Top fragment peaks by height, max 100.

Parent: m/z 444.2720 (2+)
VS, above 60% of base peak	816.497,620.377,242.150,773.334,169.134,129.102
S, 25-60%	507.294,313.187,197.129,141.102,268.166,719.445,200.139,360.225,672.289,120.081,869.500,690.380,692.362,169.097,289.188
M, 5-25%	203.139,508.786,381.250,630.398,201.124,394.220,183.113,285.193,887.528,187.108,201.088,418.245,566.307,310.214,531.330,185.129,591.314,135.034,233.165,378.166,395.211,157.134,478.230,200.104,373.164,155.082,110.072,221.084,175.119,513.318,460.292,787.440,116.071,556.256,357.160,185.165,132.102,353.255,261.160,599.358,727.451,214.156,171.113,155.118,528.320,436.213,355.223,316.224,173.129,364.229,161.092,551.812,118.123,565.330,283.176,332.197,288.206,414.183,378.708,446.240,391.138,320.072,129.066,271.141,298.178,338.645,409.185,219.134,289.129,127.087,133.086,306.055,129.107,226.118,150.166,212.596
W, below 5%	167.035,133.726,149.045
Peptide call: APVLFAKAA
Est. probability: 0.99
Other possibilities: none found
Mass error: +2.0 ppm; Explained intensity: 34%; Backbone bonds with an ion: 7 of 8; Taxon: Homo sapiens; Measured neutral mass: 886.529 Da; Stretches of unproven order: none
Peak assignments: 120.081 = Imm-F, 141.102 = a2, 161.092 = y2, 169.097 = b2, 268.166 = b3, 289.188 = y3, 310.214 = int(PVL), 332.197 = int(LFA), 353.255 = a4, 355.223 = b7-H2O++, 360.225 = y4, 364.229 = b7++, 381.250 = b4, 418.245 = int(FAKA), 460.292 = int(LFAK), 507.294 = y5, 528.320 = b5, 599.358 = b6, 620.377 = y6, 719.445 = y7, 727.451 = b7, 816.497 = y8

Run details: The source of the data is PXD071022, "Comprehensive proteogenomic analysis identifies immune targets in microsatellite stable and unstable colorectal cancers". The sample was sourced from Homo sapiens. Recorded for this sample: material: primary tumor tissue (colon); clinical group: colorectal adenocarcinoma; extract: HLA class I peptides (W6/32 immunoprecipitation). Prep note: protease digestion skipped. The experiment used Orbitrap Ascend as its mass spectrometer.